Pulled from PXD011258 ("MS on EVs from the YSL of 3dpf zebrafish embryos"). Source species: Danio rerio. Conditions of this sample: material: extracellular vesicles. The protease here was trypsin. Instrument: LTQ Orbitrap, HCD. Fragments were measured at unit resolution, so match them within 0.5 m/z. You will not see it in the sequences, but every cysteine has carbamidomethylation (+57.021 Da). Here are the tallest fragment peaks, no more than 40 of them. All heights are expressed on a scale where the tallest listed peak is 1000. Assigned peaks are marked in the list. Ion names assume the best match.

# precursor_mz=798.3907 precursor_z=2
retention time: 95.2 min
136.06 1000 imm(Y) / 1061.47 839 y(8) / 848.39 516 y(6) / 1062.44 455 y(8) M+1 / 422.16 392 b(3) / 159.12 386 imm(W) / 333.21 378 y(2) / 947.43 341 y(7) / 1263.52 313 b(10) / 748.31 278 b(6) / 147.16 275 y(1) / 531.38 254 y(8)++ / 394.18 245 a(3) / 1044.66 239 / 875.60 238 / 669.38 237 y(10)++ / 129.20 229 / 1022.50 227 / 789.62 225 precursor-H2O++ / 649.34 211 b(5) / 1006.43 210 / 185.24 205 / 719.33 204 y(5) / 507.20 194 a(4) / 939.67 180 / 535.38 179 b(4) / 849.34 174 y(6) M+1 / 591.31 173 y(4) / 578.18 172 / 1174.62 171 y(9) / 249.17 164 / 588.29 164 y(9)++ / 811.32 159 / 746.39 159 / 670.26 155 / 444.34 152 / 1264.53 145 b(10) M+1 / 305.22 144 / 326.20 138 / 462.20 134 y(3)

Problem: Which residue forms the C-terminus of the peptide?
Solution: K (lysine).

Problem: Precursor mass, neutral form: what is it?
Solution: In daltons, 1594.767, from (m/z − 1.00728) × 2.

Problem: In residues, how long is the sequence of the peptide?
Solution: Its length is 12 residues.

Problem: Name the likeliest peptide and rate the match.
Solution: (pyro)-QFYINVEKEEWK
Conf.: 99%

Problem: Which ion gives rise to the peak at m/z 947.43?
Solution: The ion observed at m/z 947.43 is y(7). It represents the last 7 residues (VEKEEWK), charge 1+.